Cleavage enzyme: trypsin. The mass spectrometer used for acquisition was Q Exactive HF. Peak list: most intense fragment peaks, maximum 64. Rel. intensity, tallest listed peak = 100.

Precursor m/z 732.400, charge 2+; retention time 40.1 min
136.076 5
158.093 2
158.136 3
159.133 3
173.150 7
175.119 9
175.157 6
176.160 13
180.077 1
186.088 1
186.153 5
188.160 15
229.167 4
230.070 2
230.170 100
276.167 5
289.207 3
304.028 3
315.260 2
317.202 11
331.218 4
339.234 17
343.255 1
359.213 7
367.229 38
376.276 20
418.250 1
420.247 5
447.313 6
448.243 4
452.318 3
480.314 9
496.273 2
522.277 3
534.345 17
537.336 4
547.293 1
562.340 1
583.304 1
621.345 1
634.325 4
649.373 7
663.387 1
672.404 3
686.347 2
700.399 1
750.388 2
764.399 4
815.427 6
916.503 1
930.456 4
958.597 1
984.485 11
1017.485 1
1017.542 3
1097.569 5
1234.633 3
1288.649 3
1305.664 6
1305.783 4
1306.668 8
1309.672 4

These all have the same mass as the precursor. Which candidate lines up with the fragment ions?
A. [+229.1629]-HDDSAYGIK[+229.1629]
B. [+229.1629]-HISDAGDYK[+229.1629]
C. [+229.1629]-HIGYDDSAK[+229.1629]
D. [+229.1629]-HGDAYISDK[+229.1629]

Option C.

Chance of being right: 99%
Assigned peaks: {"136.08": "immonium Y", "230.17": "cleaved tag", "339.23": "a1", "367.23": "b1", "376.28": "y1", "447.31": "y2", "452.32": "a2", "480.31": "b2", "534.35": "y3", "537.34": "b3", "649.37": "y4", "672.40": "a4", "700.40": "b4", "764.40": "y5", "815.43": "b5", "930.46": "b6", "984.49": "y7", "1017.49": "b7", "1097.57": "y8"}